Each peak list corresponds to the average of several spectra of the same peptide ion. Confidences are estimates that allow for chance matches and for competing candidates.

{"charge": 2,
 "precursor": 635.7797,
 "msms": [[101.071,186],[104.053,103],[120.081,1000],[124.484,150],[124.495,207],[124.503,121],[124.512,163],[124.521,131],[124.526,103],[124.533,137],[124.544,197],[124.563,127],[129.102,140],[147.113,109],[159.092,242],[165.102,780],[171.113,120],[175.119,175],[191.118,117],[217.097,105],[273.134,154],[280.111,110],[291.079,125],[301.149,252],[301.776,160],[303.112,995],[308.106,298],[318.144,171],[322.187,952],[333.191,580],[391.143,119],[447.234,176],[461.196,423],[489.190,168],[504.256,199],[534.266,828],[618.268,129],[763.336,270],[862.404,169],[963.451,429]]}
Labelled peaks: y1 175.119, y2 322.187, y4 534.266, y6 763.336, y7 862.404, y8 963.451, b2 308.106, b3-H2O 391.143, a2 280.111, imm F 120.081
Top candidate: FC(cam)TVNDPDFR
Certainty: confident, 99%
Not ruled out: n/a
Modified residues: carbamidomethylation on C2
Elemental formula: C55H79N15O18S
Explained intensity: 39%
Cleavages seen: 6 of 9
Order not fixed by the main ion series: F1-C2, N5-D6, P7-D8

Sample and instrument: Source species: Escherichia coli. Precursors were fragmented using HCD.